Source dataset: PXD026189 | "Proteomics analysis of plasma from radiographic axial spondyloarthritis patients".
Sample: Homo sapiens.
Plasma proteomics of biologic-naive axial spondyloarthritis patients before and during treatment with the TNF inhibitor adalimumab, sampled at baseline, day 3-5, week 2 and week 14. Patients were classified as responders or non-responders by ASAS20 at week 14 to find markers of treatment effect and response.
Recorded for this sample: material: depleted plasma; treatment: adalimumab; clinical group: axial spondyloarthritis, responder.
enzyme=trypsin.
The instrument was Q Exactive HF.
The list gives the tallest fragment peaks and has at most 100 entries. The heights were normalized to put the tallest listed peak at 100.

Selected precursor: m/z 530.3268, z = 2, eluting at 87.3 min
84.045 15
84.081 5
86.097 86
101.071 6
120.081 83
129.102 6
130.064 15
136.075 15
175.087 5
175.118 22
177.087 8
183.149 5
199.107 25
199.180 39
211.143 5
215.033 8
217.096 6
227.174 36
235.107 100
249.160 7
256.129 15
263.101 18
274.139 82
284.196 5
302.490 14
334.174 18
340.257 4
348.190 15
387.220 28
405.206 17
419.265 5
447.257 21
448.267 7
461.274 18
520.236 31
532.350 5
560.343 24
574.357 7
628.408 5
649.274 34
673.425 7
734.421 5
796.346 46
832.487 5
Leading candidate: LLIYAVLPTG
Certainty: 99%
Modified residues: none | Molecular formula: C52H86N10O13 | Calculated mass: 1058.6376 Da | Bonds covered: 6 of 9 | Protein: Alpha-2-macroglobulin (A2M, P01023) | Protein positions: 540-549 | Order not shown by the fragments: Y4-A5, T9-G10
Annotated peaks: 86.097 is imm L/I; 136.075 is imm Y; 177.087 is y(2); 199.180 is a(2); 227.174 is b(2); 256.129 is y(3)-H2O; 274.139 is y(3); 284.196 is int(AVL); 334.174 is int(YAV); 340.257 is b(3); 348.190 is int(IYA); 387.220 is y(4); 447.257 is int(IYAV); 461.274 is int(LIYA); 574.357 is b(5); 673.425 is b(6)